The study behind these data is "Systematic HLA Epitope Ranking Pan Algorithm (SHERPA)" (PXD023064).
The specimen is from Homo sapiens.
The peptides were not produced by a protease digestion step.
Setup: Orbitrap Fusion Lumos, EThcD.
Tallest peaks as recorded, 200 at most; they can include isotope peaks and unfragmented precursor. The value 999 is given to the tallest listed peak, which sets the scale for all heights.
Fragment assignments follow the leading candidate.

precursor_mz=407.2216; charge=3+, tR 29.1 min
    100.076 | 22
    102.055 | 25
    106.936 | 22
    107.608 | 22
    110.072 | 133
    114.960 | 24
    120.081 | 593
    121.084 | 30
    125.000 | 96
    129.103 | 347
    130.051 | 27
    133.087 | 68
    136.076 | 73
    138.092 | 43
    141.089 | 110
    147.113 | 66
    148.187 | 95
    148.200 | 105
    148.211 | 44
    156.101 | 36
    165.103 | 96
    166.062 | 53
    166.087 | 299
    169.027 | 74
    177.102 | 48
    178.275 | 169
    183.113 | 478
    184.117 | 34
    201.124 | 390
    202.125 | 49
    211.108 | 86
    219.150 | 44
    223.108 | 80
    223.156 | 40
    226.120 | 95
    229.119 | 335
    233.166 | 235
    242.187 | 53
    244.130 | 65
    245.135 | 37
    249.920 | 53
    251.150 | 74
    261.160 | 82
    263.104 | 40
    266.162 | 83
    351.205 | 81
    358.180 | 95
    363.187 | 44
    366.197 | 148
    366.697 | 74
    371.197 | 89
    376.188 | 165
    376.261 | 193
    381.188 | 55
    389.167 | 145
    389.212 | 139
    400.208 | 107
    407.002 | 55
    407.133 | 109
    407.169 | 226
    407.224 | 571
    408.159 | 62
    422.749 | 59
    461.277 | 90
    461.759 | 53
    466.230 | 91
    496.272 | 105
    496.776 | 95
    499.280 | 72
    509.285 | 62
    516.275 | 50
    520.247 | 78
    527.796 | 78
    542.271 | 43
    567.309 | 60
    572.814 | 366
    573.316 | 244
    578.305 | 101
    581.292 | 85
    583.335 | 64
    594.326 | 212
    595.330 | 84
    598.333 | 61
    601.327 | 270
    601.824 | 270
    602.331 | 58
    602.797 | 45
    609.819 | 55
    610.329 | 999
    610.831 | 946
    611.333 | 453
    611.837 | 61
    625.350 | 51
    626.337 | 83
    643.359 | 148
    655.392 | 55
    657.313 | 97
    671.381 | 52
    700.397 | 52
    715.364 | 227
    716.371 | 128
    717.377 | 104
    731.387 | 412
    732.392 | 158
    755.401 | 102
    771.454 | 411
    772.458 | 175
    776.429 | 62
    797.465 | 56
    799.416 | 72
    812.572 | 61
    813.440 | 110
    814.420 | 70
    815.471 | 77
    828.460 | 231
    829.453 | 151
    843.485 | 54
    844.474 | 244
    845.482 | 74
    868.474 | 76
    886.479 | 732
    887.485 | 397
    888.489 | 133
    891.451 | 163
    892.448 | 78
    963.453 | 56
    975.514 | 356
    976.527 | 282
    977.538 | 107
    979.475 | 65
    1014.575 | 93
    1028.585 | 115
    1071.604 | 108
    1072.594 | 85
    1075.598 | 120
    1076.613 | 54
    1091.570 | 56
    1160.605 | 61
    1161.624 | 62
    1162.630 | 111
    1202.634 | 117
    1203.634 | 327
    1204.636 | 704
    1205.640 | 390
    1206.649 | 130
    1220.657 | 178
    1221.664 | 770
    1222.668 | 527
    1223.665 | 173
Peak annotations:
610.329  prec 2+
610.831  prec 2+ M+1
886.479  c7
120.081  immonium F
407.224  prec 3+
611.333  prec 2+ M+2
731.387  y6
771.454  c6
887.485  c7 M+1
201.124  a2
975.514  z8
229.119  b2
166.087  y1
976.527  z8+H
844.474  y7
233.166  internal-FI-CO
828.460  z7
715.364  z6
594.326  y5
772.458  c6 M+1
376.188  b3
732.392  y6 M+1
643.359  c5
366.197  y6 2+
110.072  immonium H
888.489  c7 M+2
716.371  z6+H
1075.598  z9+H
1071.604  c9
977.538  z8+H M+1
496.272  y8 2+
717.377  z6+H M+1
578.305  z5
496.776  y8 2+ M+1
358.180  b3-H2O
1014.575  c8
466.230  y4
211.108  b2-H2O
1072.594  y9-H2O
595.330  y5 M+1
626.337  b5
266.162  internal-HK
261.160  internal-FI
351.205  y3
223.108  y2
527.796  b9 2+
251.150  internal-IH
366.697  y6 2+ M+1
845.482  y7 M+1
499.280  b8 2+
244.130  internal-KD
509.285  internal-HKDK
598.333  a5
611.837  prec 2+ M+3
381.188  internal-HKD
202.125  a2 M+1
223.156  internal-IH-CO
121.084  immonium F M+1
102.055  a1
Top candidate: EVFIHKDKGF
Probability: 99%
Alternatives: none close
Calculated monoisotopic mass: 1218.6397 Da; Precursor mass error: +2.7 ppm; From protein: Non-POU domain-containing octamer-binding protein (NONO, Q15233); Position in protein: 102-111; Residues whose order the peaks leave open: E1-V2